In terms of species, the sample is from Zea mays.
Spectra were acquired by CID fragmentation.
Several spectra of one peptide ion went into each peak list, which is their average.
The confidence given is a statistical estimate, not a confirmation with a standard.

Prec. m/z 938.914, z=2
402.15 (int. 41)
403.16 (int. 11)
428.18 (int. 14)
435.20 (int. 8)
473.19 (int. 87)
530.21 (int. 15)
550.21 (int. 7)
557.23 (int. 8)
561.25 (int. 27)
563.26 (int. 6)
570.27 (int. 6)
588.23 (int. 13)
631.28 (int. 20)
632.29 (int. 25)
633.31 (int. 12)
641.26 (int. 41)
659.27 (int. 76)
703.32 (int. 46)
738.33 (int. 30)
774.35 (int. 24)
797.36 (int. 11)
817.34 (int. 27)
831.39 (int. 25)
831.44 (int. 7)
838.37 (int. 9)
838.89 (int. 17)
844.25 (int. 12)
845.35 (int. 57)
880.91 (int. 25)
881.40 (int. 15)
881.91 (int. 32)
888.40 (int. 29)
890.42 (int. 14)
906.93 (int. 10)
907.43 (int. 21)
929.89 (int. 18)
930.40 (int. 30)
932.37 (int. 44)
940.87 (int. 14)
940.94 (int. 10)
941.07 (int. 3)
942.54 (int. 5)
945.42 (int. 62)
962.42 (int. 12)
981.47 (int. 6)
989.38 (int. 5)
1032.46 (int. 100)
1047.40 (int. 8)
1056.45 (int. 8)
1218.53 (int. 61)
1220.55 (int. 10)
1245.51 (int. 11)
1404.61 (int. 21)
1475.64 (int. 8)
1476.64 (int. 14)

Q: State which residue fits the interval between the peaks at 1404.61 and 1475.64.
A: The gap amounts to 71.03; the matching residue is alanine (A) at residue mass 71.04.

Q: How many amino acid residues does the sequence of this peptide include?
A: 19 residues in total.

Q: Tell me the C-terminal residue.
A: The residue is arginine (R).

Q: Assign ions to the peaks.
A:
- 402.15: b5
- 473.19: b6
- 561.25: y4
- 631.28: a7
- 632.29: y5
- 641.26: b7-H2O
- 659.27: b7
- 703.32: y6
- 738.33: y14(2+)
- 774.35: y7
- 817.34: a8
- 831.39: y8
- 845.35: b8
- 888.40: y9
- 929.89: precursor-H2O(2+)
- 930.40: precursor-NH3(2+)
- 932.37: b9
- 945.42: y10
- 989.38: b10
- 1032.46: y11
- 1218.53: y12
- 1245.51: b14
- 1404.61: y13
- 1475.64: y14
- 1476.64: y14+i

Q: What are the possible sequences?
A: SDGAAAWWSGGGAAAQEER 99%